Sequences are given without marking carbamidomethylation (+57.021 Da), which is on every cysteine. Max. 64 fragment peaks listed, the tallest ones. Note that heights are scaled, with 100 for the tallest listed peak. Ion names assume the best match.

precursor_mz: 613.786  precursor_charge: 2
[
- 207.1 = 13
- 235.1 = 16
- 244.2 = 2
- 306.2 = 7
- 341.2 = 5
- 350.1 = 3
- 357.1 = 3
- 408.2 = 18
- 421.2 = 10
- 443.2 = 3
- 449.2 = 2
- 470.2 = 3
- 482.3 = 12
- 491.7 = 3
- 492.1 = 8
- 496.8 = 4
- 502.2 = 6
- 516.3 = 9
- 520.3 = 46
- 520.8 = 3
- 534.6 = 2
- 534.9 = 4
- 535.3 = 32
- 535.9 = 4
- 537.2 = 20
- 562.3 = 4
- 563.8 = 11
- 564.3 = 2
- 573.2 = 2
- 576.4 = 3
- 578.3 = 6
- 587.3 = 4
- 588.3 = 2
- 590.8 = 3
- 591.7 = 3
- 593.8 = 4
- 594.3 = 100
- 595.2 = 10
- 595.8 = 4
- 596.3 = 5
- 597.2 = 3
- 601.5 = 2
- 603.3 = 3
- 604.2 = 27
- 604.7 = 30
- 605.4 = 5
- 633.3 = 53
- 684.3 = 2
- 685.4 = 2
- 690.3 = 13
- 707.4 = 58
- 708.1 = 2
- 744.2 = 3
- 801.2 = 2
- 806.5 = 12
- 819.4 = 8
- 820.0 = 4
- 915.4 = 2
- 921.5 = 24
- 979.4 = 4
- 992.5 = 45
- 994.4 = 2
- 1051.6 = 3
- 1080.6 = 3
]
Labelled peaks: {"594.3": "y5", "707.4": "y6", "633.3": "b6", "520.3": "b5", "992.5": "y9", "604.7": "precursor-H2O++", "921.5": "y8", "537.2": "y4", "408.2": "y3", "235.1": "b2", "207.1": "a2", "690.3": "b7", "806.5": "y7", "595.2": "y5 13C", "421.2": "b4", "819.4": "b8", "306.2": "b3", "502.2": "b5-H2O", "578.3": "y10++", "496.8": "y9++", "979.4": "b9", "1080.6": "b10"}
Proposed peptide: AYADVLGECTK
Estimated probability: 0.99
Modifications: only the fixed ones
Elemental formula: C52H83N13O19S
Share of listed intensity explained: 71%
Bond coverage: 10 of 10
Protein match: Phospho-2-dehydro-3-deoxyheptonate aldolase (AB1Y20_015825, A0AB34K1K0)
Protein positions: 362-372
Measured neutral mass: 1225.557 Da
Order not shown by the fragments: none

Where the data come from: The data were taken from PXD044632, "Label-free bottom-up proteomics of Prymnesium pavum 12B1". This sample is of Prymnesium parvum origin. Sample conditions: strain: 12B1; material: lyophilized cell pellet; extract: tryptic peptides (urea/SDS lysate). The proteins had been digested by trypsin. Recorded with CID fragmentation (instrument: Orbitrap Fusion). The fragment scans are low resolution (about ±0.5 m/z).